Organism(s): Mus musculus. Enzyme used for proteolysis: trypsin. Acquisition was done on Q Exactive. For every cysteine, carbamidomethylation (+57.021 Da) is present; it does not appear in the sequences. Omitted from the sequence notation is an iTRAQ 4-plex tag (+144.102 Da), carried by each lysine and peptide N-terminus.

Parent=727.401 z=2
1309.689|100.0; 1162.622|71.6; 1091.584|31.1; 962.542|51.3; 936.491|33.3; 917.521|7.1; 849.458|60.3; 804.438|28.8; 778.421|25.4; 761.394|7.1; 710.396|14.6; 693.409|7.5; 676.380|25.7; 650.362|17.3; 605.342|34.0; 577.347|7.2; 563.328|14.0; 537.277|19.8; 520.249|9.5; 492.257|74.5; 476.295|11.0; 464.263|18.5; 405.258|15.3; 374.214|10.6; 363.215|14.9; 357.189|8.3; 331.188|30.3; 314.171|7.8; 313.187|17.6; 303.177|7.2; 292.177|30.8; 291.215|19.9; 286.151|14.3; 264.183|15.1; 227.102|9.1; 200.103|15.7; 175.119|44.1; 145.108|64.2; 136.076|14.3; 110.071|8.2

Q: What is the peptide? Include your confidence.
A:
- FAELAQIYAQR, probability 99%

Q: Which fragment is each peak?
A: y1 175.119; y2 303.177; y3 374.214; y4 537.277; y5 650.362; y6 778.421; y7 849.458; y8 962.542; y9 1091.584; y10 1162.622; b1 292.177; b2 363.215; b3 492.257; b4 605.342; b5 676.380; b6 804.438; b7 917.521; y2-NH3 286.151; y3-NH3 357.189; y4-NH3 520.249; y6-NH3 761.394; a1 264.183; a3 464.263; a4 577.347; int(AQ) 200.103; int(LAQ) 313.187; int(AEL) 314.171; immonium Y 136.076; tag ion 145.108

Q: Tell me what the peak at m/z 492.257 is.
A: What appears at m/z 492.257 is b3, namely the first 3 residues (FAE), charge 1+.

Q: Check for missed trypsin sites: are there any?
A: No site was missed.

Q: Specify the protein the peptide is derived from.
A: Omega-amidase NIT2 (Nit2, Q9JHW2), residues 158 to 168.

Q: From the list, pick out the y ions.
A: y1, y2, y3, y4, y5, y6, y7, y8, y9 and y10.